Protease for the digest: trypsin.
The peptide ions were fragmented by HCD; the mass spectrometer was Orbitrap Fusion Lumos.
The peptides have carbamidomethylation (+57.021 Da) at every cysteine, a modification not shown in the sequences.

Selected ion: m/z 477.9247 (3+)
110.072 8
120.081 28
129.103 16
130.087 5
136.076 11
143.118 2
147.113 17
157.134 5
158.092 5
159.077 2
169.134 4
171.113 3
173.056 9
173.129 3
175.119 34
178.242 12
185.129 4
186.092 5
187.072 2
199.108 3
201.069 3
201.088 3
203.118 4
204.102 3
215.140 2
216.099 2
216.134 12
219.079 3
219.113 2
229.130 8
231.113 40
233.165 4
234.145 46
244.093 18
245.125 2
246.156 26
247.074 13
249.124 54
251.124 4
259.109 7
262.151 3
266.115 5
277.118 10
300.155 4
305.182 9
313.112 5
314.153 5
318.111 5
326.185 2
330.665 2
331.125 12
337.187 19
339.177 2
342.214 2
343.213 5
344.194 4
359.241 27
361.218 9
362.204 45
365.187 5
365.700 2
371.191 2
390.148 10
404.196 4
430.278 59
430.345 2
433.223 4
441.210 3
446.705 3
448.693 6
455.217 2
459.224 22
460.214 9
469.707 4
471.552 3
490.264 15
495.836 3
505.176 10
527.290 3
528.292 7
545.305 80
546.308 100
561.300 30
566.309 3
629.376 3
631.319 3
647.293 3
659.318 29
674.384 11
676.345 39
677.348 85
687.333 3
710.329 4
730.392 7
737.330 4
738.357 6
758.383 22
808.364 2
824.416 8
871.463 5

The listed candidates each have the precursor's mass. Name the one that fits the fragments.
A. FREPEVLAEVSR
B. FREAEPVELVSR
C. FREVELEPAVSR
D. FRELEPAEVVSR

A, namely FREPEVLAEVSR. Matched b and y ions by option: 10 for A, 4 for B, 4 for C and 5 for D.

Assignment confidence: 0.98
Peak annotations:
120.08 → Imm-F
158.09 → y1-17
175.12 → y1
245.13 → y2-17
262.15 → y2
343.21 → y3-18
344.19 → y3-17
361.22 → y3
433.22 → b3
490.26 → y4
561.30 → y5
631.32 → a5
659.32 → b5
674.38 → y6
730.39 → a6
758.38 → b6
871.46 → b7